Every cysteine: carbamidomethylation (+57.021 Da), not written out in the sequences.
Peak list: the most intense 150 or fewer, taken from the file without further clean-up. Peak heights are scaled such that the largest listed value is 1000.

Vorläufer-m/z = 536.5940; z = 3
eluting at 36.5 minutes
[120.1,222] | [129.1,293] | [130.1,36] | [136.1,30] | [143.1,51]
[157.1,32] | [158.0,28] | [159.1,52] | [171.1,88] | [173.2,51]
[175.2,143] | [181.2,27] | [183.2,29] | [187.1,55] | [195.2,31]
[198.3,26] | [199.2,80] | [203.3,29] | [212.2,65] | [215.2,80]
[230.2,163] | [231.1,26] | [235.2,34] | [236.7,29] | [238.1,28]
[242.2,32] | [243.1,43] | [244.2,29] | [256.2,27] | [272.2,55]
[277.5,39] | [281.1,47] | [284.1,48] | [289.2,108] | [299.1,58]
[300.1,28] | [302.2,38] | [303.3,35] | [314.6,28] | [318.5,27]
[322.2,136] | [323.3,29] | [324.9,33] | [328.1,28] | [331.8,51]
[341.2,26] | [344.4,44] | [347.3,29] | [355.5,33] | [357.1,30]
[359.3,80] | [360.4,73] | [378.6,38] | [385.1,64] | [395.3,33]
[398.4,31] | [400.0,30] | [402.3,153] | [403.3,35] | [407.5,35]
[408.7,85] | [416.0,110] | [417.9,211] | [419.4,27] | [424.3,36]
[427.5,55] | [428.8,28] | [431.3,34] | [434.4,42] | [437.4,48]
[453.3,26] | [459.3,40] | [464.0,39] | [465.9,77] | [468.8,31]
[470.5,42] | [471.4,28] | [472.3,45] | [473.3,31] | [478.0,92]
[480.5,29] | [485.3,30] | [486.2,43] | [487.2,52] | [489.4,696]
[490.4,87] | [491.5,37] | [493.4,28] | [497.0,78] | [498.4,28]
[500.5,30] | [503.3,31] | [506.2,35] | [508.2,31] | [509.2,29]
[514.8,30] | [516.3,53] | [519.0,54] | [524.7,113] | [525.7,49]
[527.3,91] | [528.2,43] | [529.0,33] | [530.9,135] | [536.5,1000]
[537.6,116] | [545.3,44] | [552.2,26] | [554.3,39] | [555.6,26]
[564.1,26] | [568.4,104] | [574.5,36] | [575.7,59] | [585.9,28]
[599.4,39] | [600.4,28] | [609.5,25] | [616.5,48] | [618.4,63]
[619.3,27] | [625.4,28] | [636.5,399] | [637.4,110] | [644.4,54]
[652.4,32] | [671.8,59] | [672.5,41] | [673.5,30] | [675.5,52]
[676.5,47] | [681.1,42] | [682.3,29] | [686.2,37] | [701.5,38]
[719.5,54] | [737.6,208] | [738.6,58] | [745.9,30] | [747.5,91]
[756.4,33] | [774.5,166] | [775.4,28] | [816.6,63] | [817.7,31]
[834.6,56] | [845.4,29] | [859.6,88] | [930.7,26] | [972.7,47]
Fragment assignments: 489.4 = y4, 636.5 = y5, 120.1 = F immonium, 417.9 = y7++, 737.6 = y6, 774.5 = b8, 230.2 = b2, 402.3 = y3, 175.2 = y1, 637.4 = y5 M+1, 289.2 = y2, 478.0 = b10-H2O++, 490.4 = y4 M+1, 212.2 = b2-H2O, 618.4 = y5-H2O, 738.6 = y6 M+1, 834.6 = y7, 403.3 = y3 M+1, 775.4 = b8 M+1, 619.3 = y5-H2O M+1
Sequence: TKEGDEGGPTFSLNR (0.99)
Modifications: none; Calculated mass: 1606.7587 Da; Precursor mass error: +0.9 ppm; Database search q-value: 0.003

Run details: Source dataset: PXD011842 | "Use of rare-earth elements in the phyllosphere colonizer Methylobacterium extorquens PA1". Species of origin: Methylorubrum extorquens PA1. Recorded for this sample: strain: PA1; material: bacterial cells. enzyme=trypsin. Spectra were acquired by HCD fragmentation; the instrument was Orbitrap Fusion. Fragment tolerance: 0.5 m/z.